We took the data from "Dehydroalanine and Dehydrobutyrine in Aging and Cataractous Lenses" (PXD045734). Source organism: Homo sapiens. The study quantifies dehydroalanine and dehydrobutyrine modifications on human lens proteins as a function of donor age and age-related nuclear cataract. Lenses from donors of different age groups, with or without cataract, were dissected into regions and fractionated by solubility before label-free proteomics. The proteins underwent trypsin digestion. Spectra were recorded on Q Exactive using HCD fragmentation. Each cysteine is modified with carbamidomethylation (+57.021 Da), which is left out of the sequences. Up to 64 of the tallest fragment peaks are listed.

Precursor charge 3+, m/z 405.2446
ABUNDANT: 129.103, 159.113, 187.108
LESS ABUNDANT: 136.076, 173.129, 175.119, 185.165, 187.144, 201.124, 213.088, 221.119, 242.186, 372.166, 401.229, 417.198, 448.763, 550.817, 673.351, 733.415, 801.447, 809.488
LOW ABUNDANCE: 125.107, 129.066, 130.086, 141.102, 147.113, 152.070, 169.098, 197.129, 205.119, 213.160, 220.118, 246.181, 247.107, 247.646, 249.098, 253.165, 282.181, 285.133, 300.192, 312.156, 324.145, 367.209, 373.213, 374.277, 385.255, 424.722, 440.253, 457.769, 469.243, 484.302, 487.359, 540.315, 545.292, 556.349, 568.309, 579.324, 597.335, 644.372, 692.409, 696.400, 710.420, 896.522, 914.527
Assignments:
  173.129 a2
  187.108 y2-H2O
  201.124 b2
  205.119 y2
  282.181 b3-H2O
  300.192 b3
  312.156 internal PDV
  385.255 internal KGAK
  401.229 y8²⁺
  417.198 y4
  440.253 internal KPDV
  448.763 y9-H2O²⁺
  457.769 y9²⁺
  545.292 y5
  550.817 y11²⁺
  673.351 y7
  801.447 y8
  896.522 y9-H2O
  914.527 y9
First choice: LSVLKGAKPDVS
Probability correct: 99%
Molecular formula: C54H96N14O17
Explained intensity: 33%
Cleavages seen: 8 of 11
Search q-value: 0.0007
Measured neutral mass: 1212.712 Da